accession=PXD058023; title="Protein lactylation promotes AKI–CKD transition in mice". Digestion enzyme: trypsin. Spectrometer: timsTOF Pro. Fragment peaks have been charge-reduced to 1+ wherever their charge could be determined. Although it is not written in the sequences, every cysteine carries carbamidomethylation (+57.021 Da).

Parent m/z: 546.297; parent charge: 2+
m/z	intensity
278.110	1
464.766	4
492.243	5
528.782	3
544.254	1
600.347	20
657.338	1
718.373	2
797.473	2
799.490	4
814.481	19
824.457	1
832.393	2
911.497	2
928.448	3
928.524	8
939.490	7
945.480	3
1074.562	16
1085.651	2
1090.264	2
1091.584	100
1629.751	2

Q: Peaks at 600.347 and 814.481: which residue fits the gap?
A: The spacing comes out at 214.134. That corresponds to lysine (K) with hydroxyisobutyrylation, residue mass 214.132.

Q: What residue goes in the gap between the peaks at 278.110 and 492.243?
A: With a residue mass of 214.132, lysine (K) with hydroxyisobutyrylation matches the gap of 214.133.

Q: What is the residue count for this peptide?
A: A total of 8 residues.

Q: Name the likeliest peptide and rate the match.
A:
* YNK(+86.04)GPWLK [very likely, 90%]

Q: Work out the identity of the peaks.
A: 1091.584 parent | 600.347 y5 | 814.481 y6 | 928.524 y7 | 492.243 b3 | 464.766 y7^2+ | 945.480 b7 | 928.448 b7-NH3 | 832.393 b6 | 911.497 y7-NH3 | 278.110 b2

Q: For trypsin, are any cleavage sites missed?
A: It has none.

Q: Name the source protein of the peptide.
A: NADH dehydrogenase [ubiquinone] 1 alpha subcomplex subunit 10, mitochondrial (Ndufa10, Q99LC3), residues 278 to 285.

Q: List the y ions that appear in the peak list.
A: y5, y6 and y7.

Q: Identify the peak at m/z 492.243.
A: The annotation at m/z 492.243 is b3, which stands for the first 3 residues (YNK), charge 1+.